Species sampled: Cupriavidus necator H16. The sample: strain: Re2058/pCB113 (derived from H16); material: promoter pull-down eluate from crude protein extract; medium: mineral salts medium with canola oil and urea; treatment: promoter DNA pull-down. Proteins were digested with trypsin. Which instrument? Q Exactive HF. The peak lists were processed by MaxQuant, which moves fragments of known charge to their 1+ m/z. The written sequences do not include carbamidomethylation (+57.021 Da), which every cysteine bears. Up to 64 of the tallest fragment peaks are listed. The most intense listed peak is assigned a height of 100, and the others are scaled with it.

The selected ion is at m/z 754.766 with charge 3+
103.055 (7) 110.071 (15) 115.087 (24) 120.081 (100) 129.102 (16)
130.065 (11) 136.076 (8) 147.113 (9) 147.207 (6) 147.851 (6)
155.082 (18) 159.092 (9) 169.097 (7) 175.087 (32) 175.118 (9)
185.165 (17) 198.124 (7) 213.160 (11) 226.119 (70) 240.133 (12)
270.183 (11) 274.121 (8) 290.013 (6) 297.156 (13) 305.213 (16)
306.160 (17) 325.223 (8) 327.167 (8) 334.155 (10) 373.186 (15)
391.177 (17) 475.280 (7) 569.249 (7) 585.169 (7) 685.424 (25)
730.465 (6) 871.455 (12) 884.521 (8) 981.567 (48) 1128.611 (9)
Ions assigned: 147.113: y1 +K; 475.280: y5; 685.424: y7 +PI; 884.521: y10 +GAA; 981.567: y11 +P; 213.160: b2 +VL; 270.183: b3 +G; 129.102: y1-H2O; 185.165: a2; 226.119: internal PGA; 240.133: internal PAA; 297.156: internal PGAA; 327.167: internal SPAA; 373.186: internal PQF; 120.081: imm(F)
Peptide call: VLGVTSPAALPQFPGAAPIGATVK (confidence 90%)
Elemental formula: C105H172N26O29; Monoisotopic mass: 2261.2784 Da; Intensity explained: 57%; Bond coverage: 7 of 23; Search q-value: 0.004; Organism: Cupriavidus necator; Precursor neutral mass: 2261.276 Da; Order not fixed by the main ion series: V1-L2, V4-F13, G15-A17, P18-I19, G20-V23